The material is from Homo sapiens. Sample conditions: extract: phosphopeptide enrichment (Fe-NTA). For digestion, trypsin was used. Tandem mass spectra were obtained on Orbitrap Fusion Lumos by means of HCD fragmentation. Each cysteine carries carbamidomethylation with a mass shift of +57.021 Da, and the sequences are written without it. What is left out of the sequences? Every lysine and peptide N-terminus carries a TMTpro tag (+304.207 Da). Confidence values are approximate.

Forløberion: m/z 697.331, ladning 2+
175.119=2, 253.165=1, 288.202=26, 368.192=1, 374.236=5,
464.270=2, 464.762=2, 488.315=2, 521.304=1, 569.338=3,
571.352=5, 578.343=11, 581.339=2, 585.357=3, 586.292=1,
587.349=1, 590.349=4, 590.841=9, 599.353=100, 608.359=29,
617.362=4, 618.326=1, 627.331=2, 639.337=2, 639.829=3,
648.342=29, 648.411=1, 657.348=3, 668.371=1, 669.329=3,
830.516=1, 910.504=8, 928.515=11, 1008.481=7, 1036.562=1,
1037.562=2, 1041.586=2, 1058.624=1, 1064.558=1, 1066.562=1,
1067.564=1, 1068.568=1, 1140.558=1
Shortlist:
  S(ph)RS(ph)PVDLR (0.95)
Elemental formula: C46[13C]7H95N15[15N]2O22P2
Calculated monoisotopic mass: 1392.6488 Da
Intensity explained: 56%
Bonds covered: 3 of 7
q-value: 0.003
From protein: Serine/threonine-protein kinase PRP4 homolog (PRP4K, Q13523)
Residues: 292-299
Organism: Homo sapiens
Order not shown by the fragments: S1-S3, P4-D6
Annotated peaks:
y1: 175.119
y2: 288.202
y5-H2O: 581.339
y5: 599.353
p-H3PO4++: 648.342
y6-H3PO4: 668.371
b6-H3PO4: 1008.481